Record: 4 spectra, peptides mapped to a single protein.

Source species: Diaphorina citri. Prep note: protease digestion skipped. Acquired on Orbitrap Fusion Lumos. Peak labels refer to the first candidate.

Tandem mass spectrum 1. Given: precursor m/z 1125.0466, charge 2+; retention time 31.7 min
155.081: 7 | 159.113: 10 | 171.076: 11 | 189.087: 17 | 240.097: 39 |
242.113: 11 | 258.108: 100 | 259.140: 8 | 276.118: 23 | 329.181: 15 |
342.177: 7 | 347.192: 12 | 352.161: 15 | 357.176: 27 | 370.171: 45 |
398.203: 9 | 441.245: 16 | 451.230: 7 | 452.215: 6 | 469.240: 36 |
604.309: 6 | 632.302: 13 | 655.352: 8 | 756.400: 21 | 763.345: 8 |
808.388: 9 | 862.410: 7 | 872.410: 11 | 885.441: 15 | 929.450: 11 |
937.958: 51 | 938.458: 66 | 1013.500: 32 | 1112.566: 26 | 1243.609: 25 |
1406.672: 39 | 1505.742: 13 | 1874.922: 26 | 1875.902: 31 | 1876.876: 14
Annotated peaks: 155.081 (internal-PG), 171.076 (b2-H2O+), 189.087 (b2+), 242.113 (internal-PGS), 258.108 (b3-H2O+), 276.118 (b3+), 357.176 (b4-H2O+), 370.171 (internal-PGSQ), 398.203 (y3+), 469.240 (internal-PGSQV), 632.302 (internal-PGSQVY), 655.352 (y5+), 756.400 (y6+), 885.441 (y7+), 929.450 (y16-NH3++), 937.958 (y16++), 938.458 (y16++ iso1), 1013.500 (y8+), 1112.566 (y9+), 1243.609 (y10+), 1406.672 (y11+), 1505.742 (y12+)
Candidates, best first:
* TSSVPGSQVYMVQETRTHEI: 99%

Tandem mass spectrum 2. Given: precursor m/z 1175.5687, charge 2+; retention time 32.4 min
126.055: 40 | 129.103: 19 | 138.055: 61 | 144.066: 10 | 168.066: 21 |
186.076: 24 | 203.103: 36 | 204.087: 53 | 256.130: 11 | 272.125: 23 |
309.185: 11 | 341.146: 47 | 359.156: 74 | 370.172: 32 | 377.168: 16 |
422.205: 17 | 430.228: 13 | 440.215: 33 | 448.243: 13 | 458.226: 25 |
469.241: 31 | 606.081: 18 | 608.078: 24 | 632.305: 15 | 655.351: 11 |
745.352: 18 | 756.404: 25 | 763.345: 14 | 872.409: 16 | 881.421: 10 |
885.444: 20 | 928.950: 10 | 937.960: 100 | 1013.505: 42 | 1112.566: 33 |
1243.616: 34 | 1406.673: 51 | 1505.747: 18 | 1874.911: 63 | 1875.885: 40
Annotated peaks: 203.103 (b2+), 272.125 (b3-H2O+), 359.156 (b4-H2O+), 370.172 (internal-PGSQ), 377.168 (b4+), 458.226 (b5-H2O+), 469.241 (internal-PGSQV), 632.305 (internal-PGSQVY), 655.351 (y5+), 756.404 (y6+), 885.444 (y7+), 928.950 (y16-H2O++), 937.960 (y16++), 1013.505 (y8+), 1112.566 (y9+), 1243.616 (y10+), 1406.673 (y11+), 1505.747 (y12+), 1874.911 (y16+)
Candidates, best first:
* TTSSVPGSQVYMVQETRTHEI: 99%

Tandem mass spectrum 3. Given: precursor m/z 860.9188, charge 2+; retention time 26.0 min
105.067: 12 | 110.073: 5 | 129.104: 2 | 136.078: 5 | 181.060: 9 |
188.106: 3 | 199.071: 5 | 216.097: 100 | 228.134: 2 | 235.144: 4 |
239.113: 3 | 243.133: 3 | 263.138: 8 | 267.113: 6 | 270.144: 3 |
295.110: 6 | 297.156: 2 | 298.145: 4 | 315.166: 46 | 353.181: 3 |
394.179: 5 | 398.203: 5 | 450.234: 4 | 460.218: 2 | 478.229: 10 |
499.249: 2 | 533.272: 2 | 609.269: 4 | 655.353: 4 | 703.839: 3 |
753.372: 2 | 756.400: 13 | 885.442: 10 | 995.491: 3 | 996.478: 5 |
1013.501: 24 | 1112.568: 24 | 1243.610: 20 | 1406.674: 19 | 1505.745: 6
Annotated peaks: 110.073 (immonium H), 136.078 (immonium Y), 199.071 (b2-NH3+), 216.097 (b2+), 228.134 (internal-QV), 235.144 (internal-VY-CO), 239.113 (internal-TH), 243.133 (y2-H2O+), 263.138 (internal-VY), 267.113 (internal-YM-CO), 295.110 (internal-YM), 297.156 (b3-H2O+), 315.166 (b3+), 394.179 (internal-VYM), 398.203 (y3+), 450.234 (a4+), 460.218 (b4-H2O+), 478.229 (b4+), 499.249 (y4+), 609.269 (b5+), 655.353 (y5+), 703.839 (y11++), 753.372 (y12++), 756.400 (y6+), 885.442 (y7+), 995.491 (y8-H2O+), 996.478 (y8-NH3+), 1013.501 (y8+), 1112.568 (y9+), 1243.610 (y10+), 1406.674 (y11+), 1505.745 (y12+)
Candidates, best first:
* SQVYMVQETRTHEI: 99%

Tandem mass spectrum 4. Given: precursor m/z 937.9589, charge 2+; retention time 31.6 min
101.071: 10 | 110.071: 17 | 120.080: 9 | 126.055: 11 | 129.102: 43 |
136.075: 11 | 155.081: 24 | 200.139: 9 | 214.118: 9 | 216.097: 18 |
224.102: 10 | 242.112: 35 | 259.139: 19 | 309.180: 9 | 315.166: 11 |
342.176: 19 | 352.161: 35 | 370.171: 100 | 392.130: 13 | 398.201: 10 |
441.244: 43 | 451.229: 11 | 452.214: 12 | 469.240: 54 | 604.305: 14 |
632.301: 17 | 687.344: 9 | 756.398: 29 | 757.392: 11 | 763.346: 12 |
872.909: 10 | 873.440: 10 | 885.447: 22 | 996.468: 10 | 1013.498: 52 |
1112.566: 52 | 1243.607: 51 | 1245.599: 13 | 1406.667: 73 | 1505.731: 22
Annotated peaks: 101.071 (immonium Q), 110.071 (immonium H), 136.075 (immonium Y), 155.081 (b2+), 214.118 (a3+), 216.097 (internal-SQ), 224.102 (b3-H2O+), 242.112 (b3+), 315.166 (internal-SQV), 342.176 (a4+), 352.161 (b4-H2O+), 370.171 (b4+), 398.201 (y3+), 441.244 (a5+), 451.229 (b5-H2O+), 452.214 (b5-NH3+), 469.240 (b5+), 604.305 (a6+), 632.301 (b6+), 756.398 (y6+), 763.346 (b7+), 885.447 (y7+), 996.468 (y8-NH3+), 1013.498 (y8+), 1112.566 (y9+), 1243.607 (y10+), 1406.667 (y11+), 1505.731 (y12+)
Candidates, best first:
* PGSQVYMVQETRTHEI: 99%

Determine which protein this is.
Paramyosin, long form (LOC103508718, A0A3Q0IRX6).

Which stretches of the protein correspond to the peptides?
TTSSVPGSQVYMVQETRTHEI (1329-1349), TSSVPGSQVYMVQETRTHEI (1330-1349), PGSQVYMVQETRTHEI (1334-1349), SQVYMVQETRTHEI (1336-1349).

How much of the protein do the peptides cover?
2% of the sequence (21 out of 1349 residues).